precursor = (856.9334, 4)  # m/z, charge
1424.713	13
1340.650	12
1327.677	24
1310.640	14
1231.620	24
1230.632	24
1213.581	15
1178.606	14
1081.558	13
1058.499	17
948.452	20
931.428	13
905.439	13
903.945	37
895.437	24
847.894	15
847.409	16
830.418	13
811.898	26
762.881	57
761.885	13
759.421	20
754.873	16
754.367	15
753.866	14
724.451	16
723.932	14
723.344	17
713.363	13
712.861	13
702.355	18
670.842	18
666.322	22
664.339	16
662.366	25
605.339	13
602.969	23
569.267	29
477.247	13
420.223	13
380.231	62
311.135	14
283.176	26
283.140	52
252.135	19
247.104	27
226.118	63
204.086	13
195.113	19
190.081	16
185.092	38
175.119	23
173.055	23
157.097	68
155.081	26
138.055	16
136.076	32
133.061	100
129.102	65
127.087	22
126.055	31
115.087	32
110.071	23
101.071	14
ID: SPPGKPQGPPPQGGNQPQGPPPPPGKPQGPPPQGGN [0.90]
Formula: C151H230N46O46 | Precursor error: -0.8 ppm | Share of listed intensity explained: 64% | Backbone bonds with an ion: 13 of 35 | Order not shown by the fragments: S1-P2, P3-Q16, P17-G19, P24-K26, P27-Q28, P31-Q33
Marked peaks: 133.061 [y1], 190.081 [y2], 247.104 [y3], 569.267 [y6], 666.322 [y7], 723.344 [y8], 948.452 [y10], 1230.632 [y13], 1327.677 [y14], 664.339 [y14(2+)], 1424.713 [y15], 712.861 [y15(2+)], 185.092 [b2], 762.881 [b16(2+)], 903.945 [b19(2+)], 173.055 [y2-NH3], 931.428 [y10-NH3], 1213.581 [y13-NH3], 1310.640 [y14-NH3], 753.866 [b16-H2O(2+)], 754.367 [b16-NH3(2+)], 895.437 [b19-NH3(2+)], 157.097 [a2], 127.087 [internal PG-CO], 155.081 [internal PG], 195.113 [internal PP], 226.118 [internal PQ], 252.135 [internal PPG], 283.140 [internal PQG], 283.176 [internal PGK], 380.231 [internal PPGK], 420.223 [internal PPPQ], 477.247 [internal PQGPP], 605.339 [internal PPGKPQ], 101.071 [imm. Q], 713.363 [y15(2+)+i], 754.873 [b16-NH3(2+)+i]

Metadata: In terms of species, the sample is from Homo sapiens. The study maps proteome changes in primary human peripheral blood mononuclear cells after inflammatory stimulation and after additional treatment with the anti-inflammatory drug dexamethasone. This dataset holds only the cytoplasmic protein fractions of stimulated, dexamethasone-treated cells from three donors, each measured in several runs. Sample conditions: material: peripheral blood mononuclear cells; treatment: inflammatory stimulation plus dexamethasone; extract: cytoplasmic proteins. Dissociation method: HCD.